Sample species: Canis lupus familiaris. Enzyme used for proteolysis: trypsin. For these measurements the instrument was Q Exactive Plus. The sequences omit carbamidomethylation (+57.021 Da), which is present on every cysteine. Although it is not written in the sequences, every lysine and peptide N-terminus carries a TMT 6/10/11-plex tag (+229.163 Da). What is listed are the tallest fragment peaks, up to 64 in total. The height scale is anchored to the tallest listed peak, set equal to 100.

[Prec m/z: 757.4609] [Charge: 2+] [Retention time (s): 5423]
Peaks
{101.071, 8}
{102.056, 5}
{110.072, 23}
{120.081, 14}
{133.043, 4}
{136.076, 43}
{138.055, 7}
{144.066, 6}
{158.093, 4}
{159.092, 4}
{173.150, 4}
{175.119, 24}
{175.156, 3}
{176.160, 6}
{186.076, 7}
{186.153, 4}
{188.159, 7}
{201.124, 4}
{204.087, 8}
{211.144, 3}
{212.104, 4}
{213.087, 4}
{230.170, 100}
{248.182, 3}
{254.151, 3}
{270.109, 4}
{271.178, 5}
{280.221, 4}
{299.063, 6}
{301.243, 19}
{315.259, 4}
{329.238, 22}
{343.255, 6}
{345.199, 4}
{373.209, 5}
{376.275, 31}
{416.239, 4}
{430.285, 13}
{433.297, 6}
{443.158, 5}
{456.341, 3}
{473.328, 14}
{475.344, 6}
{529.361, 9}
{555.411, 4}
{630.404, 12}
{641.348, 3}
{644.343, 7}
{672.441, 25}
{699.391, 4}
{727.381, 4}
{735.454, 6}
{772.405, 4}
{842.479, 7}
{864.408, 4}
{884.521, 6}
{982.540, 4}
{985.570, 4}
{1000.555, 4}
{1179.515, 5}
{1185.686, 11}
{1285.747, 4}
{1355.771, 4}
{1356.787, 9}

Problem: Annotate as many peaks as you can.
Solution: 175.119: y1+ +R | 672.441: y6+ | 884.521: y8+ +PD | 985.570: y9+ +T | 1185.686: y11+ +TV | 329.238: b1+ +V | 430.285: b2+ +T | 529.361: b3+ +V | 630.404: b4+ +T | 842.479: b6+ +PD | 1000.555: b8+ +GT | 158.093: y1-NH3+ | 271.178: y2-NH3+ | 982.540: b8-H2O+ | 301.243: a1+ | 270.109: int. PDG | 230.170: cleaved tag

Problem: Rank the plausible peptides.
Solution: VTVTPDGTLIIR
Estimated confidence: 99%

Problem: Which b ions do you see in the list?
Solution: b1, b2, b3, b4, b6 and b8.